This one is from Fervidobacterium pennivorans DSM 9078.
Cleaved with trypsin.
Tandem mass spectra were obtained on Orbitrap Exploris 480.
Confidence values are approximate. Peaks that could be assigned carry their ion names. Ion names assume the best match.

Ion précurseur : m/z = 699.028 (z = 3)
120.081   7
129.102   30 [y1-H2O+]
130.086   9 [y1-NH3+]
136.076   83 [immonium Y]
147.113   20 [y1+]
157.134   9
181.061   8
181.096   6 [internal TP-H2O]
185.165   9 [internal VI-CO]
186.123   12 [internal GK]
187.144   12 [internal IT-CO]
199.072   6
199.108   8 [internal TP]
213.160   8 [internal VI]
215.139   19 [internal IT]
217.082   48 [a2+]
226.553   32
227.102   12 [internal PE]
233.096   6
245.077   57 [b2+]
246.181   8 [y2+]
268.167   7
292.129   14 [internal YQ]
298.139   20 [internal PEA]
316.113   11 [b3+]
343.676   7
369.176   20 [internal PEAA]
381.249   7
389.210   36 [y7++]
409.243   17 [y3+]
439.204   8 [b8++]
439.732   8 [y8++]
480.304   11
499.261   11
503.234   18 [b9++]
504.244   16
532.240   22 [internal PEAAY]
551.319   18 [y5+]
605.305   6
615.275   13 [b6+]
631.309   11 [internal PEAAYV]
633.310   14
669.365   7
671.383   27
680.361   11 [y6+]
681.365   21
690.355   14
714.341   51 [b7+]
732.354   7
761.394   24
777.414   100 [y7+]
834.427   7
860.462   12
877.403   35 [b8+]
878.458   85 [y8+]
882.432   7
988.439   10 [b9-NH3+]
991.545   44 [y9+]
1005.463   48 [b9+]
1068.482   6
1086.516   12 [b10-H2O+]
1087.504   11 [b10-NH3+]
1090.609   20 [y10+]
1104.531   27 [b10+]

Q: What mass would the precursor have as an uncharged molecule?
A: Neutral mass: 2094.062 Da; formula: (m/z − 1.00728) × 3.

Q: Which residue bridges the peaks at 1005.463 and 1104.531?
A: Gap 99.068: valine (V), residue mass 99.068.

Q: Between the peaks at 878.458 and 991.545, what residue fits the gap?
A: Difference 113.087, in line with leucine or isoleucine (L/I) (residue mass 113.084).

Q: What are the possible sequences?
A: DEAGKNVYQVITPEAAYVK
Match confidence: 0.99

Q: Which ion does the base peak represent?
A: Ion: y7+. m/z: 777.414. Corresponds to the last 7 residues (PEAAYVK), charge 1+.

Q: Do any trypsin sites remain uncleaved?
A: 1, located after K5.

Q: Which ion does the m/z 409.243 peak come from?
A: Ion: y3+. m/z: 409.243. Corresponds to the last 3 residues (YVK), charge 1+.

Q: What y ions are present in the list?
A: y1, y2, y3, y5, y6, y7, y8, y9 and y10.